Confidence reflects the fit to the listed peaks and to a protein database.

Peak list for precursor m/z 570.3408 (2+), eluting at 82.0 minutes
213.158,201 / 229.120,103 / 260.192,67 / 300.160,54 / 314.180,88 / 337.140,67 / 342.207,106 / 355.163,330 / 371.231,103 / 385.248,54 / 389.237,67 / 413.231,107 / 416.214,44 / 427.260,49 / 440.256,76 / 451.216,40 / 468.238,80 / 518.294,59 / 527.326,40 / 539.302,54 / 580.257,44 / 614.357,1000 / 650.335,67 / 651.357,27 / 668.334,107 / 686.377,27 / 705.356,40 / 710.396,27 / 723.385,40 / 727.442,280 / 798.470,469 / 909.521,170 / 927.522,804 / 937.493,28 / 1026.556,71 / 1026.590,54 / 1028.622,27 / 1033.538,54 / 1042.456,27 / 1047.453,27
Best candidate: LVEALPQEIK, 0.99
Elemental formula: C52H90N12O16
From protein: Large ribosomal subunit protein bL12m (mrpl12.L, Q5U556)
Position in protein: 156-165
Protein's organism: Xenopus laevis
Order not shown by the fragments: P6-Q7, I9-K10
Peak identities: y2 260.192; y3 389.237; y5 614.357; y6 727.442; y7 798.470; y8 927.522; y9 1026.590; b2 213.158; b3 342.207; b4 413.231; y3-18 371.231; y6-17 710.396; y8-18 909.521; a4 385.248; VE internal 229.120; PQE internal 355.163

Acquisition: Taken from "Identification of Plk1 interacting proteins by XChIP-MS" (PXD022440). Sample organism: Xenopus laevis. The study asks which chromatin-bound and nuclear proteins interact with Polo-like kinase 1 during unperturbed DNA replication in Xenopus egg extracts. Sperm nuclei replicated in extract for 15 or 60 minutes were cross-linked, their chromatin was sheared, and it was immunoprecipitated with anti-Plk1 or pre-immune control serum before shotgun proteomics. Recorded for this sample: material: chromatin immunoprecipitate from sperm nuclei replicated in egg extract; extract: formaldehyde cross-linked chromatin immunoprecipitation, in-gel tryptic digest. Proteolytic enzyme: trypsin. Instrument | TripleTOF 4600.